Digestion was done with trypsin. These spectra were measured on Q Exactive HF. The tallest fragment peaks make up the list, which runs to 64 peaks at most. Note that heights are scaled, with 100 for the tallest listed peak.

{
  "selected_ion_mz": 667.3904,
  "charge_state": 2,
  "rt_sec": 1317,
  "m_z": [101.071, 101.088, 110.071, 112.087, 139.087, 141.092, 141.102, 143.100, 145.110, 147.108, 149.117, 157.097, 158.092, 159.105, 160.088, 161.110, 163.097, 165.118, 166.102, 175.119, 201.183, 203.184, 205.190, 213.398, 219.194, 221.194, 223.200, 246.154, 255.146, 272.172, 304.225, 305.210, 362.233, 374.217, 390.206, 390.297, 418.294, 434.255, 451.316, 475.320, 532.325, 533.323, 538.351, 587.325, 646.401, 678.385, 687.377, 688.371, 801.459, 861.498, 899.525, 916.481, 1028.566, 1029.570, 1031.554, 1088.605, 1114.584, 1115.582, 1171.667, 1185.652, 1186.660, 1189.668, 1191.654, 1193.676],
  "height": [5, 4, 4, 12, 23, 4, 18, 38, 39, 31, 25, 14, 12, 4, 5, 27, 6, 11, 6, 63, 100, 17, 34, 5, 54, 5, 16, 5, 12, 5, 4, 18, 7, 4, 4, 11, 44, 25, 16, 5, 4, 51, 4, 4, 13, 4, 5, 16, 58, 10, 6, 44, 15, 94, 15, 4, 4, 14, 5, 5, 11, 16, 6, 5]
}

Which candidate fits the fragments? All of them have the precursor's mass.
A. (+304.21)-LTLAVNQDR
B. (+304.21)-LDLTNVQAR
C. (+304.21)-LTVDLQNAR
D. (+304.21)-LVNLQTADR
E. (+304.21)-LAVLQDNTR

Answer: B
Number of matched b and y ions: 3 for A, 12 for B, 5 for C, 3 for D and 4 for E.

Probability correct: 0.99
Identified fragments: 175.119 [y1+], 246.154 [y2+], 374.217 [y3+], 587.325 [y5+], 688.371 [y6+], 801.459 [y7+], 916.481 [y8+], 418.294 [b1+], 533.323 [b2+], 646.401 [b3+], 861.498 [b5+], 1088.605 [b7+], 158.092 [y1-NH3+], 390.297 [a1+], 101.071 [imm(Q)], 112.087 [imm(R-NH3)], 305.210 [tag ion]